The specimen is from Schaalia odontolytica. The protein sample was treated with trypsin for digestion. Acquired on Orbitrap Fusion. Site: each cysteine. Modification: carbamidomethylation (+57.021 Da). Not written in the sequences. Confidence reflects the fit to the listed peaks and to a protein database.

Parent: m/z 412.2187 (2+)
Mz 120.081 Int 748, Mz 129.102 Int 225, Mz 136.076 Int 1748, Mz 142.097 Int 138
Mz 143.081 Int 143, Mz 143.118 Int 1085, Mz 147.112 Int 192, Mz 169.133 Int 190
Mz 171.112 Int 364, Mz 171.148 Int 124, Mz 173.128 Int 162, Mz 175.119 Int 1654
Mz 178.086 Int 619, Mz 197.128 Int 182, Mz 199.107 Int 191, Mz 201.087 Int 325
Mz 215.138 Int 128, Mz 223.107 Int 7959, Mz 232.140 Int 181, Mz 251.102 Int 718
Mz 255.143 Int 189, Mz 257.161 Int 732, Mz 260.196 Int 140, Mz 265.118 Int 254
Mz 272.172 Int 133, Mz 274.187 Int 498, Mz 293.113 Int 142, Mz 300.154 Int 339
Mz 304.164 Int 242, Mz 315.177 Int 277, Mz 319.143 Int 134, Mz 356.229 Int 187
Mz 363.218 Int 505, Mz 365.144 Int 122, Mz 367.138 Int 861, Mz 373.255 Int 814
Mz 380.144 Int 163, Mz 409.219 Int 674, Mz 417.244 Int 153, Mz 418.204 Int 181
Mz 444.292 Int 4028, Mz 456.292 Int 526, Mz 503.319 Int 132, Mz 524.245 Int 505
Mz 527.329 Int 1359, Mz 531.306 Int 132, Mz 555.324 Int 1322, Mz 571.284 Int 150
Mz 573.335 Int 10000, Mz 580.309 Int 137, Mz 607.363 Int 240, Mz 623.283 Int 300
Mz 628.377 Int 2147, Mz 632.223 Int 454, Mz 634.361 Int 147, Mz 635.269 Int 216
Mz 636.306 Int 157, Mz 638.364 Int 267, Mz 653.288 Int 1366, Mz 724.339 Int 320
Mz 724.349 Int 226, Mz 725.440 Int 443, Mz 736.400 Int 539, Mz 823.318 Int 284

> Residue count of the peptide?
The peptide has 7 residues.

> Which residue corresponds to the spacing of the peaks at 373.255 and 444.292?
The spacing comes out at 71.037. That corresponds to alanine (A), residue mass 71.037.

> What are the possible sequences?
SYEAVVR (confidence 0.99)

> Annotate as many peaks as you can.
136.08 Imm-Y; 143.12 internal AV-CO; 171.11 internal AV; 175.12 y1; 201.09 internal EA; 223.11 a2; 251.10 b2; 257.16 y2-NH3; 265.12 internal YE-CO; 274.19 y2; 293.11 internal YE; 300.15 internal EAV; 356.23 y3-NH3; 373.26 y3; 380.14 b3; 444.29 y4; 555.32 y5-H2O; 573.34 y5; 736.40 y6

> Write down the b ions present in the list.
b2 and b3.